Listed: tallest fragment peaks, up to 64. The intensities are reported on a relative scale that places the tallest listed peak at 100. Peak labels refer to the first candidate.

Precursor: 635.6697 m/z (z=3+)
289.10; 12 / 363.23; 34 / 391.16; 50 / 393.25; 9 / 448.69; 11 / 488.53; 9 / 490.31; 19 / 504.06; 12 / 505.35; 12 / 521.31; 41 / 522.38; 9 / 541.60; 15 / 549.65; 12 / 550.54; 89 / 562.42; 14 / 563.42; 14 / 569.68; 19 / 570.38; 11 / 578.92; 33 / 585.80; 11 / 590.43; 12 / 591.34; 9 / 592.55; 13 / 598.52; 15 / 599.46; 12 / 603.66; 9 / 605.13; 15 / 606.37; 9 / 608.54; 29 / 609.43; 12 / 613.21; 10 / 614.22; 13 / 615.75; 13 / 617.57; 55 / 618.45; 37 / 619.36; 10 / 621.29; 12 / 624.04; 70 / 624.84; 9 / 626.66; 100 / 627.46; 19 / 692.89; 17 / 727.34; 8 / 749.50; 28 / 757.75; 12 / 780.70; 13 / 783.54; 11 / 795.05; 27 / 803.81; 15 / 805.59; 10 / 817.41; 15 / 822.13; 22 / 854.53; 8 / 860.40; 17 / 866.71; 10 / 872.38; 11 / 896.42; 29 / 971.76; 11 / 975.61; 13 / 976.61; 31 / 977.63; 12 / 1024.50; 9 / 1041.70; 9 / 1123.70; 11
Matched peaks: 391.16 is b(8)++, 505.35 is b(10)++, 521.31 is y(4), 522.38 is y(4) iso1, 563.42 is y(9)++, 578.92 is b(11)++, 608.54 is b(6), 609.43 is b(6) iso1, 626.66 is b(12)-H2O++, 692.89 is b(13)++, 749.50 is y(6), 780.70 is b(8), 896.42 is y(7), 1024.50 is y(8)
Interpretation: LGKPVITATQM[+15.9949]LDSMQR 0.99
Calculated monoisotopic mass: 1903.9860 Da
Error: +0.7 ppm
Explained intensity: 31%
Bonds covered: 6 of 16
Protein: Pyruvate kinase (pyk, Q99TG5)

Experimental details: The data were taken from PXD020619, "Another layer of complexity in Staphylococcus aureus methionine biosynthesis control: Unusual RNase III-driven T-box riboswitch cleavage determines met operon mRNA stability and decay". Sample organism: Staphylococcus aureus subsp. aureus str. Newman. Digestion of the proteins employed trypsin. Precursors were fragmented using CID. Fragment m/z values are accurate only to about 0.5.